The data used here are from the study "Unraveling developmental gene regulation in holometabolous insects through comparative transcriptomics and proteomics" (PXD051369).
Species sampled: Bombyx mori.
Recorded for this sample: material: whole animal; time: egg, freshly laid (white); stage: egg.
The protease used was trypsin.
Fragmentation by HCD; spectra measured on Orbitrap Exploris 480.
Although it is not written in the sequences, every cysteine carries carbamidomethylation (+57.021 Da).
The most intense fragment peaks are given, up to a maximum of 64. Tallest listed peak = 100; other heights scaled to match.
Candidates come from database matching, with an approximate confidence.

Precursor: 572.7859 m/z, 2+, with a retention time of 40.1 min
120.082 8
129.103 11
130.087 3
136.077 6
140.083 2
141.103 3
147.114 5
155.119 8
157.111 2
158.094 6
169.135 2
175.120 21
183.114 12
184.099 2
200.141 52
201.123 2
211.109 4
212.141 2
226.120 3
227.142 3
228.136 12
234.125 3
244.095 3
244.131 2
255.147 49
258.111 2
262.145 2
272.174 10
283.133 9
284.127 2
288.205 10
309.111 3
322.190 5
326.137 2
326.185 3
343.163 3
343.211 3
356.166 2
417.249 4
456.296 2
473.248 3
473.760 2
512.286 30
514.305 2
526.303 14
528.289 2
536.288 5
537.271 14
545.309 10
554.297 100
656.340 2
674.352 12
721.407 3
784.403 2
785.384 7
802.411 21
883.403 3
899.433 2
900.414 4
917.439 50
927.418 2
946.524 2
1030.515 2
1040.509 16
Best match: NLDQEQELR
Match confidence: 0.99
Modifications: none | Theoretical neutral mass: 1143.5520 Da | Error: +4.6 ppm | Bonds covered: 8 of 8 | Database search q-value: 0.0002
Annotated peaks: 175.120 = y1, 288.205 = y2, 417.249 = y3, 545.309 = y4, 674.352 = y5, 802.411 = y6, 917.439 = y7, 1030.515 = y8, 228.136 = b2, 343.163 = b3, 157.111 = y1-H2O, 158.094 = y1-NH3, 656.340 = y5-H2O, 784.403 = y6-H2O, 785.384 = y6-NH3, 899.433 = y7-H2O, 900.414 = y7-NH3, 211.109 = b2-NH3, 326.137 = b3-NH3, 200.141 = a2